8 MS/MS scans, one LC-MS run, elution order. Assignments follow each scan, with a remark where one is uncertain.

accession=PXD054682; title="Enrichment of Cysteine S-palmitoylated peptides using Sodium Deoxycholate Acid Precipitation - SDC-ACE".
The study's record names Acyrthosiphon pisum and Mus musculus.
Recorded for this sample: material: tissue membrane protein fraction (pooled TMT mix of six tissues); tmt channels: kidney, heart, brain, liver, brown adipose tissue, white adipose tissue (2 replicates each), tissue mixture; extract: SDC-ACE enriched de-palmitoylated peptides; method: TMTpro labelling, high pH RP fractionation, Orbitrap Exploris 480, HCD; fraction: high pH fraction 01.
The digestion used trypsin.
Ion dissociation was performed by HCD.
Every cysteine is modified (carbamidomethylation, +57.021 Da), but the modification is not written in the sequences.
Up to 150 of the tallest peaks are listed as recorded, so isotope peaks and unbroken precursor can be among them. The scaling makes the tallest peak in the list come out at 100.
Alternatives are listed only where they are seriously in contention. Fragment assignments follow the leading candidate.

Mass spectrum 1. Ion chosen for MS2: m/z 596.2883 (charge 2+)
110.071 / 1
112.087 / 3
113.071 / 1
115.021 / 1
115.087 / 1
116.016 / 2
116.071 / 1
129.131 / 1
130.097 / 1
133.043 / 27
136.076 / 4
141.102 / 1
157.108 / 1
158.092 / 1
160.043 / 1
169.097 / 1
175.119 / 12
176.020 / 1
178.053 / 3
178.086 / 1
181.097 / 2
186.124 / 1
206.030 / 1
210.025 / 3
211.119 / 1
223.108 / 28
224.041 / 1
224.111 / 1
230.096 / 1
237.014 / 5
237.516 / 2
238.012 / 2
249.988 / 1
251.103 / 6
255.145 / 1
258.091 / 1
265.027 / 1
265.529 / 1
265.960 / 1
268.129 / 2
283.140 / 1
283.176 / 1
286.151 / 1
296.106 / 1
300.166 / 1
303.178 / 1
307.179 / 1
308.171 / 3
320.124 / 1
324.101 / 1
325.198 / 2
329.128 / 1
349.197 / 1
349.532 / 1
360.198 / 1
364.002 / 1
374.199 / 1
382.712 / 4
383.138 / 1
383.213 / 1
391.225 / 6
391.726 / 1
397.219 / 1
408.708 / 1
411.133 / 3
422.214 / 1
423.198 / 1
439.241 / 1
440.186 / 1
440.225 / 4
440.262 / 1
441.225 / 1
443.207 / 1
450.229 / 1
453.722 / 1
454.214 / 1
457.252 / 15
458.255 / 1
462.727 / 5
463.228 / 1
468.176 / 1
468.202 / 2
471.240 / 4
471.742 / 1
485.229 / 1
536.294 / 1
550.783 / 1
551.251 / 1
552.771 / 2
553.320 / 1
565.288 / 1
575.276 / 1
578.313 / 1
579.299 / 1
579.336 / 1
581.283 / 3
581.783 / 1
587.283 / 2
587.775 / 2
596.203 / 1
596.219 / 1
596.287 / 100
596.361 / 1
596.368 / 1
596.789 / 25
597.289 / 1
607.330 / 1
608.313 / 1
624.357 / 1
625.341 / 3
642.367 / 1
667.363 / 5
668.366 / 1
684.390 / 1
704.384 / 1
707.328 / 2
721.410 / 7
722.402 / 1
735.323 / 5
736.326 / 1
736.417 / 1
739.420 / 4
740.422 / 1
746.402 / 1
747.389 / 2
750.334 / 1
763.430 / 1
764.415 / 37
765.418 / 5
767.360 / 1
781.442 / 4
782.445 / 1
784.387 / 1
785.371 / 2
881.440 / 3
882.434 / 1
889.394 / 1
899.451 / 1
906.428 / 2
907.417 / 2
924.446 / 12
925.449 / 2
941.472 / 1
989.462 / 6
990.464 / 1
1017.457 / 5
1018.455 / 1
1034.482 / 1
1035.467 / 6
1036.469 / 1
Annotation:
- parent^2+, 596.29
- y7-NH3, 764.42
- a2, 223.11
- immonium C(cam), 133.04
- parent^2+ isotope, 596.79
- y4, 457.25
- y8-NH3, 924.45
- y1, 175.12
- y7^2+, 391.23
- a9, 989.46
- b2, 251.10
- y8-NH3^2+, 462.73
- y7-NH3 isotope, 765.42
- y6-NH3, 667.36
- b6, 735.32
- b9, 1017.46
- immonium Y, 136.08
- y7-NH3^2+, 382.71
- y7, 781.44
- y8^2+, 471.24
- y4-NH3, 440.23
- b3, 411.13
- immonium R-NH3, 112.09
- parent-H2O^2+, 587.28
- y8-NH3 isotope, 925.45
- parent-NH3^2+, 587.78
- y9^2+, 552.77
- int. PAR, 325.20
- a6, 707.33
- y8, 941.47
- int. PARPGQ, 607.33
- int. PGQ, 283.14
- y1-NH3, 158.09
- a9 isotope, 990.46
- int. CPA, 329.13
- b9 isotope, 1018.46
- int. YC, 324.10
- int. PA, 169.10
- y4-H2O, 439.24
- y4 isotope, 458.26
- y8-NH3^2+ isotope, 463.23
- int. CPAR, 485.23
- a2 isotope, 224.11
- y8^2+ isotope, 471.74
- y7^2+ isotope, 391.73
- a3, 383.14
- y7 isotope, 782.45
- int. CP-CO, 230.10
- y4-NH3 isotope, 441.23
- b8, 889.39
- int. PA-CO, 141.10
- y1-H2O, 157.11
- b6 isotope, 736.33
- y7-NH3^2+ isotope, 383.21
- y6-NH3 isotope, 668.37
- y2, 303.18
- int. CP, 258.09
- y3, 360.20
- y5^2+, 307.18
- y2-NH3, 286.15
- int. YC-CO, 296.11
- parent^2+ 2nd isotope, 597.29
- y6, 684.39
Top hit: SYCPARPGQR (0.99)
Mods: only the fixed ones
Molecular formula: C49H78N18O15S
Cleavages seen: 9 of 9

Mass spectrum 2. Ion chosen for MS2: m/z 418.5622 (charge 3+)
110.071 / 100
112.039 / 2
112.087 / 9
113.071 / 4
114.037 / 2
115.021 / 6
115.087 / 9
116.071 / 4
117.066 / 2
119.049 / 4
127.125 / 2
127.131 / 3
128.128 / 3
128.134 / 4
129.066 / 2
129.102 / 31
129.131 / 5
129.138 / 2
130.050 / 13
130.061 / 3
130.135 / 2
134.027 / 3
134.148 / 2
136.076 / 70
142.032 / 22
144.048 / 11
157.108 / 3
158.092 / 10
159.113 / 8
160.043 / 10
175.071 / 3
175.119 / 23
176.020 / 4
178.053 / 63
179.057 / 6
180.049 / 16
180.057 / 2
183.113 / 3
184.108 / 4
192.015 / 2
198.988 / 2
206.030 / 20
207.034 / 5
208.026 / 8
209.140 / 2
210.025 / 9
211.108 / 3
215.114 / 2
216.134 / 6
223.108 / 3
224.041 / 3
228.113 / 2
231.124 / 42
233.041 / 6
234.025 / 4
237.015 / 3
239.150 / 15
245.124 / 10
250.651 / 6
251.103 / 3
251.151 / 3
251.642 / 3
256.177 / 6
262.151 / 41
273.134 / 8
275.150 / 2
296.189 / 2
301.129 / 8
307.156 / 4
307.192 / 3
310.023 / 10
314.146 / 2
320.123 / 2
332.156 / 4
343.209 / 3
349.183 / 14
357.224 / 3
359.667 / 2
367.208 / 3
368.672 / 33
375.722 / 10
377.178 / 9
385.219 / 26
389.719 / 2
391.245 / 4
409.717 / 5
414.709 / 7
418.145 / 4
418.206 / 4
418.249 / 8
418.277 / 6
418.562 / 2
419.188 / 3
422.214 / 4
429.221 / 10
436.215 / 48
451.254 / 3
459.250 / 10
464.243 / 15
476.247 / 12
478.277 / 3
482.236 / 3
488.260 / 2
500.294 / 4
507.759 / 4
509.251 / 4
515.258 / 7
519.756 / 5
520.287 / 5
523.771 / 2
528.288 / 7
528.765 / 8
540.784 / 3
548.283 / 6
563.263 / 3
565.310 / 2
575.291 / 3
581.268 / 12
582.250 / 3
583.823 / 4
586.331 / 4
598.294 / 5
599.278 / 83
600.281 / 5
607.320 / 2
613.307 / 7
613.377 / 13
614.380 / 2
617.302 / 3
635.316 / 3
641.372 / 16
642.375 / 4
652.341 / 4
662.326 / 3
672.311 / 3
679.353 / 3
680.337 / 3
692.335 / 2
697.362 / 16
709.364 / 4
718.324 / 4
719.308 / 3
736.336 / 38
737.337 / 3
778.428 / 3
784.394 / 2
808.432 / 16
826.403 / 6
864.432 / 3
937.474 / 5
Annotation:
- immonium H, 110.07
- y2, 262.15
- y1, 175.12
- b6, 641.37
- y7-NH3, 808.43
- a6, 613.38
- y4, 476.25
- b4, 429.22
- y1-NH3, 158.09
- a3, 245.12
- immonium R-NH3, 112.09
- y3, 377.18
- y5, 613.31
- b5, 528.29
- a5, 500.29
- y5^2+, 307.16
- y6-NH3, 709.36
- b6 isotope, 642.38
- y10^2+, 583.82
- b7, 778.43
- y1-H2O, 157.11
- b4^2+, 215.11
- a6 isotope, 614.38
- parent^3+, 418.56
- b7^2+, 389.72
- a2, 117.07
Top hit: SGQRVLHVDSR (0.99)
Mods: none
Molecular formula: C51H88N20O17
Cleavages seen: 8 of 10

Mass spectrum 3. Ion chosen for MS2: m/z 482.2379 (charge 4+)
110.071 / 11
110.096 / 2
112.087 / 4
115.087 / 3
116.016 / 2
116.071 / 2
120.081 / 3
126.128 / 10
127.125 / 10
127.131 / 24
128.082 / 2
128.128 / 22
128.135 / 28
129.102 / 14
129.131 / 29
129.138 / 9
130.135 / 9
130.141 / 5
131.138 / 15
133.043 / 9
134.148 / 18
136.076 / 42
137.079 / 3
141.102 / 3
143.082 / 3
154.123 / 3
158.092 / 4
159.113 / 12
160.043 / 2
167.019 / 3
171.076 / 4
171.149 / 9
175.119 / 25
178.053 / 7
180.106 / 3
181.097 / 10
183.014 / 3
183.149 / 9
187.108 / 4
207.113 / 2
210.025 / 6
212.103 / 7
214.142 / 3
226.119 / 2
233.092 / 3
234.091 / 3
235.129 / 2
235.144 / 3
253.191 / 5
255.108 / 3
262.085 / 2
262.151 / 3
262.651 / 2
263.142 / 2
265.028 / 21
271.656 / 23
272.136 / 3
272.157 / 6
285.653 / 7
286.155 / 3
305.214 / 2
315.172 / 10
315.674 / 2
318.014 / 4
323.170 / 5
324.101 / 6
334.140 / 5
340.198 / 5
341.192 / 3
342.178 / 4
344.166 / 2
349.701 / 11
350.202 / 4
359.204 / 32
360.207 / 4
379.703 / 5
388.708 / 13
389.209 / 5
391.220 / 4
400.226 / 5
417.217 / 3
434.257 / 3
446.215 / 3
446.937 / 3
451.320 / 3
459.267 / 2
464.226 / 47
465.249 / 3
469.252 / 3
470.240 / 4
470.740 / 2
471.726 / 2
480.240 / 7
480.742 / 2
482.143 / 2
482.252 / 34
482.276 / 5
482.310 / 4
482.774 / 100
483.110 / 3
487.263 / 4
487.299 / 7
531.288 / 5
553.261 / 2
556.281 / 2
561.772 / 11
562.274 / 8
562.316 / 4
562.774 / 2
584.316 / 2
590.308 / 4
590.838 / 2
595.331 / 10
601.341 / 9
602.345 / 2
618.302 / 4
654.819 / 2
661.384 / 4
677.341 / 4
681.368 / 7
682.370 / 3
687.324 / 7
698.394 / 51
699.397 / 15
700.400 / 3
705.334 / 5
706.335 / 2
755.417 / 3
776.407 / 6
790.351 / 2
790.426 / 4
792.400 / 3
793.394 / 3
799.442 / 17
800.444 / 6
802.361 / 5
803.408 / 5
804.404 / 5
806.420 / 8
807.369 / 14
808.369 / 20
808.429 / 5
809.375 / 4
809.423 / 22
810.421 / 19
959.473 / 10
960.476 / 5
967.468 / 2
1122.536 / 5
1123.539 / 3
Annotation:
- y6, 698.39
- immonium Y, 136.08
- y3, 359.20
- y1, 175.12
- y7, 799.44
- y6 isotope, 699.40
- y9^2+, 561.77
- y6^2+, 349.70
- y8, 959.47
- immonium C(cam), 133.04
- y5, 601.34
- y9^2+ isotope, 562.27
- y8^2+, 480.24
- y4, 487.30
- b6-H2O, 687.32
- y6-NH3, 681.37
- y7 isotope, 800.44
- int. PNK, 340.20
- b6, 705.33
- y9, 1122.54
- b3, 400.23
- y8 isotope, 960.48
- b5, 618.30
- b4-NH3, 470.24
- y3 isotope, 360.21
- y1-NH3, 158.09
- b4, 487.26
- a5, 590.31
- a6, 677.34
- y6^2+ isotope, 350.20
- immonium R-NH3, 112.09
- y3-NH3, 342.18
- y7-H2O^2+, 391.22
- y2, 262.15
- b4-H2O, 469.25
- b2-NH3, 255.11
- immonium Y isotope, 137.08
- y3-H2O, 341.19
- b2, 272.14
- y9 isotope, 1123.54
- y3^2+, 180.11
- y6 2nd isotope, 700.40
- y6-NH3 isotope, 682.37
- y9^2+ 2nd isotope, 562.77
- b4-H2O^2+, 235.13
- b6-H2O^2+, 344.17
- b8, 967.47
- y5-NH3, 584.32
- b6 isotope, 706.34
- y8-NH3^2+, 471.73
- y11^2+, 654.82
- y8^2+ isotope, 480.74
- y5 isotope, 602.35
- y9-NH3^2+, 553.26
- a4, 459.27
Top hit: DRKSMSVYCTPNKPSR (0.99)
Mods: only the fixed ones
Molecular formula: C79H132N26O26S2
Cleavages seen: 14 of 15

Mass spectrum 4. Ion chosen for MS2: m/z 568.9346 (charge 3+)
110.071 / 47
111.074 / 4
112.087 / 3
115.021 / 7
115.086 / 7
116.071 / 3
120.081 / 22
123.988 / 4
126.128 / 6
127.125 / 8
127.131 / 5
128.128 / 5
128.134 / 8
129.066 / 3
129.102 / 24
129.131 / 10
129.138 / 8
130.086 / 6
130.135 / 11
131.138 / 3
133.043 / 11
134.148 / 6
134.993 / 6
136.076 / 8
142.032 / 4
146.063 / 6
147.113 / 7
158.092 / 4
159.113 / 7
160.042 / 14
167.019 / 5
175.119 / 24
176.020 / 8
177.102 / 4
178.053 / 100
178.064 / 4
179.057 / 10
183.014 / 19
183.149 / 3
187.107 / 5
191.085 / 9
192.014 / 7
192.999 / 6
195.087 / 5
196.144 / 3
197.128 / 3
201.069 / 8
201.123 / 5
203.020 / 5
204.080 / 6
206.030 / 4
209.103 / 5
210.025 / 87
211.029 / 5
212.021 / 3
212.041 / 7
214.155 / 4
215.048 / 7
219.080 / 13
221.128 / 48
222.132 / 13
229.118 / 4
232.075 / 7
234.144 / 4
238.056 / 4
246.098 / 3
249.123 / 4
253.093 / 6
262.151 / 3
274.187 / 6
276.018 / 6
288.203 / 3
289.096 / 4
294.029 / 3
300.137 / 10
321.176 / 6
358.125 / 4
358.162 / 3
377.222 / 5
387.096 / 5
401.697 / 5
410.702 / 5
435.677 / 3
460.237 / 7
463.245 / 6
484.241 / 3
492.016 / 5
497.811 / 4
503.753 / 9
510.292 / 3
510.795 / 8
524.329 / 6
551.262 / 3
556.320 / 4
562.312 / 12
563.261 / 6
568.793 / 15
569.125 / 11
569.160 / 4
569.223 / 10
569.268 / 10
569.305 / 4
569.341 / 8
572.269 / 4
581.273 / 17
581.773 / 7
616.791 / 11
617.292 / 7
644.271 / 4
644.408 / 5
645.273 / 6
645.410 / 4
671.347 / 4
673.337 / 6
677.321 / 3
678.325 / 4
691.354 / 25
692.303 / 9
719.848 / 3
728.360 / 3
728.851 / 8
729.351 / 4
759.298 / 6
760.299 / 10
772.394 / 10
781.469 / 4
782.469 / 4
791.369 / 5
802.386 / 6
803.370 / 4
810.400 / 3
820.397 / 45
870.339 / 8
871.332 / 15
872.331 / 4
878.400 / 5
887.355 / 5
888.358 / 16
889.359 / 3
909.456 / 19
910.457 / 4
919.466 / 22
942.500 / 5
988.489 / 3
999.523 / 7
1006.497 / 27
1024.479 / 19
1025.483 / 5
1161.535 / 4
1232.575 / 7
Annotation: -
Top hit: unassigned

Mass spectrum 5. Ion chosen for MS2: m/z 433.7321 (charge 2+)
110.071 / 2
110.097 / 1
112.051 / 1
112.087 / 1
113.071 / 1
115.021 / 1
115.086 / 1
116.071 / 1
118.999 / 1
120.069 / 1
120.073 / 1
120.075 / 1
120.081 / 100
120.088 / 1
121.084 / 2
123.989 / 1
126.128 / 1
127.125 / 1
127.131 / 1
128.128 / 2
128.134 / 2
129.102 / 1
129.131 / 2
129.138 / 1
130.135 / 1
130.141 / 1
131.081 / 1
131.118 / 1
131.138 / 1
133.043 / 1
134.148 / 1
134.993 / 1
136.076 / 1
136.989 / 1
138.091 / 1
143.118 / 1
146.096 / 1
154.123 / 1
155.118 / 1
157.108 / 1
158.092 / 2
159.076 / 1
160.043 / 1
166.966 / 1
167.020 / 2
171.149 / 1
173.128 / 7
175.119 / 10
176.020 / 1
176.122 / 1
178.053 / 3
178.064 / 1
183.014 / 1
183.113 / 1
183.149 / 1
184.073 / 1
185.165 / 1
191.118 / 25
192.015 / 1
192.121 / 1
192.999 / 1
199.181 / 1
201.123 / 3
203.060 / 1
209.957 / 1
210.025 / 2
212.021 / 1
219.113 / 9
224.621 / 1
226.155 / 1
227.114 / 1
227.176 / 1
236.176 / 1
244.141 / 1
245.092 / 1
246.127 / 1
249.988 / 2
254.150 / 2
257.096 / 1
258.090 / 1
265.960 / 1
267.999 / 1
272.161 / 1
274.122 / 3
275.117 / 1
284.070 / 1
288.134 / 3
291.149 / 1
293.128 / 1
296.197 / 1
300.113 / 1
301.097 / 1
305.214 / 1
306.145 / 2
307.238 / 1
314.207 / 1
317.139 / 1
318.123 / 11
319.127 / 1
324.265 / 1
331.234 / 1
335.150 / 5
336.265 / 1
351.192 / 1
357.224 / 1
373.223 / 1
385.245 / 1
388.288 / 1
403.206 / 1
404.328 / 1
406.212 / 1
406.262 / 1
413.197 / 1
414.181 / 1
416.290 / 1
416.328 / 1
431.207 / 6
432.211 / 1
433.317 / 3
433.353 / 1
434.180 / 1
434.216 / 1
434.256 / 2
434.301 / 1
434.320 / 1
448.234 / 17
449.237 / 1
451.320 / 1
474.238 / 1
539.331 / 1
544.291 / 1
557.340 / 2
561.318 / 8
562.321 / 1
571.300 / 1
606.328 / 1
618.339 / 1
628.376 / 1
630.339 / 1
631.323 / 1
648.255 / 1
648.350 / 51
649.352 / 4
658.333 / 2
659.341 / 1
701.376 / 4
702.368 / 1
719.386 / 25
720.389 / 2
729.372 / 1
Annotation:
- immonium F, 120.08
- y5, 648.35
- y6, 719.39
- a2, 191.12
- y3, 448.23
- y2-NH3, 318.12
- y1, 175.12
- b2, 219.11
- y4, 561.32
- int. SI-CO, 173.13
- y3-NH3, 431.21
- y2, 335.15
- y6-H2O, 701.38
- y5 isotope, 649.35
- int. SI, 201.12
- b3-H2O, 288.13
- int. LC, 274.12
- y6 isotope, 720.39
- y1-NH3, 158.09
- b3, 306.15
- int. ASI-H2O, 254.15
- immonium F isotope, 121.08
- immonium C(cam), 133.04
- y5-NH3, 631.32
- y5-H2O, 630.34
- immonium R-NH3, 112.09
- int. SIL, 314.21
- int. ASI, 272.16
- int. SI-H2O, 183.11
- int. AS, 159.08
- int. LC-CO, 246.13
- y3 isotope, 449.24
- a2 isotope, 192.12
- y4-NH3, 544.29
- int. AS-CO, 131.08
- int. IL, 227.18
- int. IL-CO, 199.18
- y1-H2O, 157.11
- y4 isotope, 562.32
- int. ASIL, 385.25
- int. SILC, 474.24
- int. SIL-H2O, 296.20
- y6-H2O^2+, 351.19
- y3-NH3 isotope, 432.21
- y2-NH3 isotope, 319.13
- y1 isotope, 176.12
- y2-H2O, 317.14
Top hit: FASILCR (0.99)
Mods: only the fixed ones
Molecular formula: C38H63N11O10S
Cleavages seen: 6 of 6

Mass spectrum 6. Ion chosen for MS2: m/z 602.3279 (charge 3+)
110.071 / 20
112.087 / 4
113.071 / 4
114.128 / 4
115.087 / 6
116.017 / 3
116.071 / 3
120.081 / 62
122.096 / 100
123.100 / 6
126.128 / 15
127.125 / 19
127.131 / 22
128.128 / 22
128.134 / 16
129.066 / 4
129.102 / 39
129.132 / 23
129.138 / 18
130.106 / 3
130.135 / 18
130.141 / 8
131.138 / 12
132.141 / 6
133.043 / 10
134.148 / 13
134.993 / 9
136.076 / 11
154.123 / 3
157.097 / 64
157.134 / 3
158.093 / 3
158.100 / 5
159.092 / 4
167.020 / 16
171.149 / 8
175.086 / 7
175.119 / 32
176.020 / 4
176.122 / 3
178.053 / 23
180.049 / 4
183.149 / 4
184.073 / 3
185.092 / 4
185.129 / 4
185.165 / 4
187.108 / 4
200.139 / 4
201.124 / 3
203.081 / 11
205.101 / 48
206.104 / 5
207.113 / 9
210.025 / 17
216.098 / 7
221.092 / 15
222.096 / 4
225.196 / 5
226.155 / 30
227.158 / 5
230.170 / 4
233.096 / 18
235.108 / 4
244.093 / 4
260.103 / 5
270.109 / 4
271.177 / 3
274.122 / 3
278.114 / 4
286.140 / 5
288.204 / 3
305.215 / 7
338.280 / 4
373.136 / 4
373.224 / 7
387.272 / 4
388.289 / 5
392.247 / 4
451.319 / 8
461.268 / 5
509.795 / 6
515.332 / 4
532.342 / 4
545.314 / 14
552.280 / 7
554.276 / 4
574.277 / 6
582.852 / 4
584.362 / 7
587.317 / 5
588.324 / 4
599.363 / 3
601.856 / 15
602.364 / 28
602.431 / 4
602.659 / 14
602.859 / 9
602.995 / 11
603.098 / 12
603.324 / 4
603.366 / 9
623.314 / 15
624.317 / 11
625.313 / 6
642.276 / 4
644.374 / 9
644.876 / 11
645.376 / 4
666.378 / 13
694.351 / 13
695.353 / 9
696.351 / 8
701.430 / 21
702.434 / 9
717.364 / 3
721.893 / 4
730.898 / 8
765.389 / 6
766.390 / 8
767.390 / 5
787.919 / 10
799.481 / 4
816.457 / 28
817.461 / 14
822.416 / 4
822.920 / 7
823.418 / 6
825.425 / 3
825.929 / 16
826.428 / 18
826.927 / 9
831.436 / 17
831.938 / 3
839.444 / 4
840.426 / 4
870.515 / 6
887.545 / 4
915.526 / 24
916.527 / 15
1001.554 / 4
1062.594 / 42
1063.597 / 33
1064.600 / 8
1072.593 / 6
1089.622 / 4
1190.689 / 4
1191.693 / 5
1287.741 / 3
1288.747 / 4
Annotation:
- immonium F, 120.08
- a2, 205.10
- y9, 1062.59
- y9 isotope, 1063.60
- y1, 175.12
- y7, 816.46
- y8, 915.53
- y6, 701.43
- b2, 233.10
- y8 isotope, 916.53
- y7 isotope, 817.46
- y11^2+ isotope, 644.88
- y11^2+, 644.37
- y6 isotope, 702.43
- y9 2nd isotope, 1064.60
- int. PKF, 373.22
- y10 isotope, 1191.69
- a2 isotope, 206.10
- int. PKFVD, 587.32
- int. LGD, 286.14
- y10, 1190.69
- y4, 515.33
- y3, 387.27
- y11^2+ 2nd isotope, 645.38
- int. GDP, 270.11
- y11 isotope, 1288.75
- immonium R-NH3, 112.09
- int. PKFVD isotope, 588.32
- y1-NH3, 158.09
- y2-NH3, 271.18
- y1 isotope, 176.12
- y2, 288.20
- y11, 1287.74
Top hit: TMLGDPKFVDVSQVIR (0.99)
Mods: none
Molecular formula: C80H133N21O24S
Cleavages seen: 11 of 15

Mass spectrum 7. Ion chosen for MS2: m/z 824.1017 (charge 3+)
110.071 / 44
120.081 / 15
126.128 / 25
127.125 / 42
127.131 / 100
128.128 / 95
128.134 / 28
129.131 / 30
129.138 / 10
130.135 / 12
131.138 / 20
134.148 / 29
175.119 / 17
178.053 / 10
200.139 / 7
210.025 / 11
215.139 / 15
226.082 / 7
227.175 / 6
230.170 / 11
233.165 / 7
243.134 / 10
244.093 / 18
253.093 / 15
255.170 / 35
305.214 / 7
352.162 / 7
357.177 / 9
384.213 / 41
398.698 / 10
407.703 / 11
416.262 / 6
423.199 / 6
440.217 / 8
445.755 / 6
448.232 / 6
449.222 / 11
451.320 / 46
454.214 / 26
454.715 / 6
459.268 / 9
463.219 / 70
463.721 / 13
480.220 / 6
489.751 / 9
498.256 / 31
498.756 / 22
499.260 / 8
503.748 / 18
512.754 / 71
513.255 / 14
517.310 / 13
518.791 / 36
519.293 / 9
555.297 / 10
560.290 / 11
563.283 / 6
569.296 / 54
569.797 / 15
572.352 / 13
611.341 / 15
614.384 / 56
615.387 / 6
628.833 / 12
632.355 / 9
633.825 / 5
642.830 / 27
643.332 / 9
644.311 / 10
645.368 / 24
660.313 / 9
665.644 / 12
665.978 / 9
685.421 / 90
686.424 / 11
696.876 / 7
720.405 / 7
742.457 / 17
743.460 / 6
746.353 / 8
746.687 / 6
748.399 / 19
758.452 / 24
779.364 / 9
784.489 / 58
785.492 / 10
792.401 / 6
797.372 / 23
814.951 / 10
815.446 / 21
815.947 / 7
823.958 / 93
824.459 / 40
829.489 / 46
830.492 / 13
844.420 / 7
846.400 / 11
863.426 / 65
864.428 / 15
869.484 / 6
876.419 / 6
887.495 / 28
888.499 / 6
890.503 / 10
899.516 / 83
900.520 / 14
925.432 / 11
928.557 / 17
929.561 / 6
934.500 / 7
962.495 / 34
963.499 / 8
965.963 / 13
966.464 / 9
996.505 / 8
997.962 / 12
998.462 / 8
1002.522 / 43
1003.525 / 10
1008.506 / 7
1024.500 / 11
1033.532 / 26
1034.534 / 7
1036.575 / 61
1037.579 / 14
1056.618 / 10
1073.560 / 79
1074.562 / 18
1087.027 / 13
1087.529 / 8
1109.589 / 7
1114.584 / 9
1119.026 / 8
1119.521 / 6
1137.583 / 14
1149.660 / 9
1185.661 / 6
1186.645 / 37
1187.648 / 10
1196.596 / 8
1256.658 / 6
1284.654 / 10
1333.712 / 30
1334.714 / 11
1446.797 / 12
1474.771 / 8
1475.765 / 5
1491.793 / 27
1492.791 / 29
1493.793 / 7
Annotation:
- y10, 1073.56
- b8^2+, 512.75
- b7^2+, 463.22
- b9^2+, 569.30
- immonium H, 110.07
- y9, 1002.52
- y11, 1186.65
- y12, 1333.71
- y8, 887.50
- b10^2+, 642.83
- b7-H2O^2+, 454.21
- y7, 758.45
- y6, 645.37
- b6, 797.37
- b8-H2O^2+, 503.75
- y10 isotope, 1074.56
- y1, 175.12
- a2, 215.14
- b9^2+ isotope, 569.80
- immonium F, 120.08
- b8^2+ isotope, 513.26
- b9, 1137.58
- b7^2+ isotope, 463.72
- y5, 517.31
- y13, 1446.80
- b8, 1024.50
- b7, 925.43
- b9-H2O^2+, 560.29
- y12 isotope, 1334.71
- b10, 1284.65
- b2, 243.13
- y11 isotope, 1187.65
- y9 isotope, 1003.53
- b6-H2O, 779.36
- y19^2+, 1114.58
- b5, 660.31
- b10^2+ isotope, 643.33
- a8, 996.51
- a9, 1109.59
- a10, 1256.66
- b13^2+, 792.40
- y4, 416.26
- y8-H2O, 869.48
- b7-H2O^2+ isotope, 454.72
- y8 isotope, 888.50
- b10-H2O^2+, 633.83
Top hit: ELCTRHQVLFIADEIQTGLAR (0.99)
Mods: only the fixed ones
Molecular formula: C107H176N32O33S
Cleavages seen: 15 of 20

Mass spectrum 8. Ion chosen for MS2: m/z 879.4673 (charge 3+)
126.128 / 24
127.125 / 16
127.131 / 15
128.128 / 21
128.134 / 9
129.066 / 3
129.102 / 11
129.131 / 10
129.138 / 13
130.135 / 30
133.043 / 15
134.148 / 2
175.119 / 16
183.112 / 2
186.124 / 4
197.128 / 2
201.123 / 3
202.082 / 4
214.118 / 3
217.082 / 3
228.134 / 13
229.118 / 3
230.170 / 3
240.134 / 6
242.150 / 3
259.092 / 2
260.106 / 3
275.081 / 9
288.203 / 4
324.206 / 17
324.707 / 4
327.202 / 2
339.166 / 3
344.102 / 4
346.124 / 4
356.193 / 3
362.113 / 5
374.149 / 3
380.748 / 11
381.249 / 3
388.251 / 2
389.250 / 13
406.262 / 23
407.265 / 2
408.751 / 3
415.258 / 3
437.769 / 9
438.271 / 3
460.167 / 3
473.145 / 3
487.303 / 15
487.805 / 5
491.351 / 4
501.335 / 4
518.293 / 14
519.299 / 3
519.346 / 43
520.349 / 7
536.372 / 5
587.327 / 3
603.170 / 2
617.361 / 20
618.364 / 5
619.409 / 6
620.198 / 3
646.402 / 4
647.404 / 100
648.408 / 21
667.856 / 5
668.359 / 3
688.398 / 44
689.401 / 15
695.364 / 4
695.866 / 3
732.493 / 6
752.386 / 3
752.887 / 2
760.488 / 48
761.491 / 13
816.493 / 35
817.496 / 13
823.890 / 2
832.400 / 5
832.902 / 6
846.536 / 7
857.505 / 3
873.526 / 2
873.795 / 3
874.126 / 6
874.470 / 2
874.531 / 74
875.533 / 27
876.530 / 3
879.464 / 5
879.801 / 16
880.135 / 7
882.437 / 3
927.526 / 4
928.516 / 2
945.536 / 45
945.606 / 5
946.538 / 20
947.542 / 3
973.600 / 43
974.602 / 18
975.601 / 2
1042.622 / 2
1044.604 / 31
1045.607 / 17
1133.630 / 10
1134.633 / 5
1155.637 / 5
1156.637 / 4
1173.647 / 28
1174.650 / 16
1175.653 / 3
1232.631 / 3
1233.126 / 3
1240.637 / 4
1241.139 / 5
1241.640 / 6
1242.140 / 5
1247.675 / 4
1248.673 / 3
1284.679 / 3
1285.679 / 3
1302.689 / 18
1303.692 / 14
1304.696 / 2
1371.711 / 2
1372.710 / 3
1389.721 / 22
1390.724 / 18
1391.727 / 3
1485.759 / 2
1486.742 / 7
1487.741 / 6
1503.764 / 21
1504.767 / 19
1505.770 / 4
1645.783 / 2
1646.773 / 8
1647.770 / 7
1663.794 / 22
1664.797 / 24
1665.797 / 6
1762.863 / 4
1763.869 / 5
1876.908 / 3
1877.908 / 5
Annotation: -
Top hit: unidentified